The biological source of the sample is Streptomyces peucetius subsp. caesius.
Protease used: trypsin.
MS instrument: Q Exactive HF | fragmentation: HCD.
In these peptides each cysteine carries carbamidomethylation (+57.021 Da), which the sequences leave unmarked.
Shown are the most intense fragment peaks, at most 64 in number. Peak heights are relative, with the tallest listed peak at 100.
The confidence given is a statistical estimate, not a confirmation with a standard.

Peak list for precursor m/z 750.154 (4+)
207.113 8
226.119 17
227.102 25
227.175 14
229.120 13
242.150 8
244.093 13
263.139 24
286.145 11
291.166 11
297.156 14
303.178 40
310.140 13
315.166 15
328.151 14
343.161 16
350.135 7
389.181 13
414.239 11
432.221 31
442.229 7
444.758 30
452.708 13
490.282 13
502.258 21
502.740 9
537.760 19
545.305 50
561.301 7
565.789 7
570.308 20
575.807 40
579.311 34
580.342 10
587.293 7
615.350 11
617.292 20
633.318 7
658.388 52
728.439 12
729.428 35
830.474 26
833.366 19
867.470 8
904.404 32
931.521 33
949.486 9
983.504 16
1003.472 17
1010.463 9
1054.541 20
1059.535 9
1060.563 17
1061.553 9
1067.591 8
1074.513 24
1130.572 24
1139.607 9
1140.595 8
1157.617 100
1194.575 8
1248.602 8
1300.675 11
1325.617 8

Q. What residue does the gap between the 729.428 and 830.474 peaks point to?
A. A gap of 101.046 fits threonine (T), residue mass 101.048.

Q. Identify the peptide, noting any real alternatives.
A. LLPQYLDTDAVAVVEGGVPETTALLEQR
Match probability: 99%

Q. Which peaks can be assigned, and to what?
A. {"y2": 303.178, "y3": 432.221, "y4": 545.305, "y5": 658.388, "y6": 729.428, "y7": 830.474, "y8": 931.521, "y9": 1060.563, "y10": 1157.617, "y10++": 579.311, "b2": 227.175, "b5": 615.350, "b6": 728.439, "b9": 1059.535, "b10": 1130.572, "b12": 1300.675, "y10-H2O": 1139.607, "y10-NH3": 1140.595, "y10-H2O++": 570.308, "int(PQ)": 226.119, "int(PE)": 227.102, "int(LD)": 229.120, "int(AVA)": 242.150, "int(EGG)": 244.093, "int(PET-H2O)": 310.140, "int(PET)": 328.151, "int(VEGG)": 343.161, "int(PQY)": 389.181, "int(PQYLD)": 617.292}

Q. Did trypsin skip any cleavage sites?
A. No missed sites.

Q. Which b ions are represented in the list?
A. b2, b5, b6, b9, b10 and b12.

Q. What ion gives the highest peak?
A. The signal at m/z 1157.617 is annotated y10: the last 10 residues (PETTALLEQR), charge 1+.

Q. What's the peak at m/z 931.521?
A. The peak at m/z 931.521 is assigned to y8, which represents the last 8 residues (TTALLEQR), charge 1+.